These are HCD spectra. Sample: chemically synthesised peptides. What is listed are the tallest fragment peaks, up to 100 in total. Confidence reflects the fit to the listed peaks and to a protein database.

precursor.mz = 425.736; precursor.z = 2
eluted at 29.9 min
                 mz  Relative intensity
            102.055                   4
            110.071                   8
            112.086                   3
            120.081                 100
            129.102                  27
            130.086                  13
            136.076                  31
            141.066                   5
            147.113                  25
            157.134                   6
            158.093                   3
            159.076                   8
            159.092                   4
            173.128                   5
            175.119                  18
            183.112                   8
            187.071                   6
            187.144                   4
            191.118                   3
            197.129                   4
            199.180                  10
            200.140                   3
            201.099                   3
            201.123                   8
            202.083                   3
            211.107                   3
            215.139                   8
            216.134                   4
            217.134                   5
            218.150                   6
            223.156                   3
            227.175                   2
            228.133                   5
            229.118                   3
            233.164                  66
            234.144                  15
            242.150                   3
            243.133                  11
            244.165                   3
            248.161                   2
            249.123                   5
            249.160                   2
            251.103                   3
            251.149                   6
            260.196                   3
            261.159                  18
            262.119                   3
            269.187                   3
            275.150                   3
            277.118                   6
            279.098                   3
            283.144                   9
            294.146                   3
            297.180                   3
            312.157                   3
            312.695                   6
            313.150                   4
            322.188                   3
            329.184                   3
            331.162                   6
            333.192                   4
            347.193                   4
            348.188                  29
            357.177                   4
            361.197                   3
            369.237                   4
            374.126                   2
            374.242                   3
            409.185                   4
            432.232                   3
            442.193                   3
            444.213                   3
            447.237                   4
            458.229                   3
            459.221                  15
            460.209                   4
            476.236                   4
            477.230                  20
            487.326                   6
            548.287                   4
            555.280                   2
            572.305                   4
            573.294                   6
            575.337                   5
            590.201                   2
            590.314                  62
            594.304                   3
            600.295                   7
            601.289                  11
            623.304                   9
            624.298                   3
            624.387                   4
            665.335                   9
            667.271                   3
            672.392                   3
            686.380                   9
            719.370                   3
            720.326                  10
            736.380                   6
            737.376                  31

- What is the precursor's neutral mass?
  849.457 Da, i.e. (m/z − 1.00728) × 2.

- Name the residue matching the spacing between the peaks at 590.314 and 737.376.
  It works out to 147.062, which fits phenylalanine (F) (residue mass 147.068).

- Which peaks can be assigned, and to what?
  102.055: Imm-E | 120.081: Imm-F | 129.102: y1-H2O | 130.086: y1-NH3 | 147.113: y1 | 202.083: int NS | 215.139: int LE-CO | 216.134: y2-H2O | 233.164: a2 | 234.144: y2 | 243.133: int LE | 261.159: b2 | 331.162: y3-NH3 | 348.188: y3 | 357.177: int LEN | 374.242: b3 | 459.221: y4-H2O | 477.230: y4 | 572.305: y5-H2O | 590.314: y5 | 719.370: y6-H2O | 737.376: y6

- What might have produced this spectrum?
  LFLENSK
Certainty: firm

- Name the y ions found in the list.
  y1, y2, y3, y4, y5 and y6.

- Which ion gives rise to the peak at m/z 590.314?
  Assignment for m/z 590.314: y5, i.e. the last 5 residues (LENSK), charge 1+.

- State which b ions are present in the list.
  b2 and b3.